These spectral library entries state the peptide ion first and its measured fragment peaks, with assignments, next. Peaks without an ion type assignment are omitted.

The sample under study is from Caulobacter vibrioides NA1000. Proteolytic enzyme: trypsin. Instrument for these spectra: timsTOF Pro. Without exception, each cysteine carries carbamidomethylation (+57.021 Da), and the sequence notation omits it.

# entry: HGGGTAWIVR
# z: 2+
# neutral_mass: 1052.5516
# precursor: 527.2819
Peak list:
1053.555 ... 1000 prec; 916.497 ... 209 y9; 859.473 ... 91 y8; 802.452 ... 18 y7; 780.379 ... 13 b8; 745.433 ... 15 y6
667.286 ... 19 b7; 644.383 ... 26 y5; 639.297 ... 10 a7; 481.212 ... 17 b6; 387.268 ... 14 y3; 257.155 ... 14 y2-NH3
Probability: 0.99

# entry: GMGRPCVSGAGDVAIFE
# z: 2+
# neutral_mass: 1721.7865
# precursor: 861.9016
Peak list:
1722.793 ... 266 prec; 1575.738 ... 141 b16; 1428.666 ... 495 b15; 1400.671 ... 96 a15; 1315.585 ... 1000 b14; 1287.588 ... 39 a14
1244.544 ... 51 b13; 1145.480 ... 237 b12; 1030.454 ... 13 b11; 878.436 ... 16 y9; 845.369 ... 33 b8; 833.382 ... 14 y16²⁺
767.877 ... 12 y15²⁺; 758.341 ... 97 b7; 706.335 ... 31 b15-NH3²⁺; 649.292 ... 72 b14-H2O²⁺; 622.778 ... 175 b13²⁺; 613.777 ... 23 b13-H2O²⁺
578.315 ... 19 y5; 573.250 ... 62 b12²⁺; 487.214 ... 26 b10²⁺; 479.248 ... 45 y4; 408.213 ... 61 y3; 402.191 ... 62 b4
295.127 ... 192 y2
Probability: 0.99

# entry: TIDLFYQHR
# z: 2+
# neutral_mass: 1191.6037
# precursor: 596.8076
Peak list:
1192.613 ... 746 prec; 978.476 ... 816 y7; 961.453 ... 82 y7-NH3; 863.451 ... 438 y6; 750.366 ... 1000 y5; 733.328 ... 45 y5-NH3
603.295 ... 966 y4; 586.271 ... 48 y4-NH3; 576.253 ... 53 internal FYQH; 572.303 ... 72 b5-H2O; 539.244 ... 54 internal DLFY; 443.246 ... 132 b4
440.234 ... 197 y3; 376.186 ... 112 internal DLF; 330.162 ... 435 b3
Probability: 0.99

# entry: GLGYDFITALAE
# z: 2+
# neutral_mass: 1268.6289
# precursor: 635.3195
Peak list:
1122.593 ... 211 b11; 1094.590 ... 167 a11; 1051.547 ... 319 b10; 938.460 ... 1000 b9; 766.379 ... 729 b7; 653.298 ... 167 b6
625.301 ... 284 a6; 506.225 ... 183 b5; 504.264 ... 631 y5; 391.196 ... 161 b4; 363.200 ... 555 a4; 219.099 ... 256 y2
Probability: 0.99